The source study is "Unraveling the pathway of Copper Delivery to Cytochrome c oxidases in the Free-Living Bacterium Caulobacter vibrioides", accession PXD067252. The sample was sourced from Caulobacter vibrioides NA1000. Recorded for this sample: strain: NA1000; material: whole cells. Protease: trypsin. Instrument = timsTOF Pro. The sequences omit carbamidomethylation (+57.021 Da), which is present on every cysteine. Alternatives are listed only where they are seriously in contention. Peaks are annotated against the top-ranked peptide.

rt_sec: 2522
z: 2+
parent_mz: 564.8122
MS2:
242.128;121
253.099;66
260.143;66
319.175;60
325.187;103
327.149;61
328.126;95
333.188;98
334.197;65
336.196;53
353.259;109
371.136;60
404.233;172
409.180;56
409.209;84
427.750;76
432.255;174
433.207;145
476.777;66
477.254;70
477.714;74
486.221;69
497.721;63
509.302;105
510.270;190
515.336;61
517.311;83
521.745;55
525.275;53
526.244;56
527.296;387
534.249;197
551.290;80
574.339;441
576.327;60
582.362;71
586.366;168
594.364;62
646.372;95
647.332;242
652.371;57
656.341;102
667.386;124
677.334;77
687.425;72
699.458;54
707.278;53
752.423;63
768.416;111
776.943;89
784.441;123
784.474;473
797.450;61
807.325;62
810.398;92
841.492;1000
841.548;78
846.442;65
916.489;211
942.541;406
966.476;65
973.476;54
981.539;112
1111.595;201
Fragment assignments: [(260.143, "a_2"), (325.187, "GPLG internal"), (327.149, "b_3-H2O"), (333.188, "y_2"), (404.233, "y_3"), (517.311, "y_4"), (574.339, "y_5"), (687.425, "y_6"), (784.474, "y_7"), (841.492, "y_8"), (942.541, "y_9")]
Ranked matches:
1. WTGPLGLAWK (almost certain, 99%)
Mods: none; Calculated monoisotopic mass: 1127.6128 Da; Precursor error: -2.6 ppm; Explained intensity: 36%; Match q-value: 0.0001; From protein: von Willebrand factor type A domain protein (CCNA_00602, A0A0H3C444); Organism: Caulobacter vibrioides; Order not shown by the fragments: W9-K10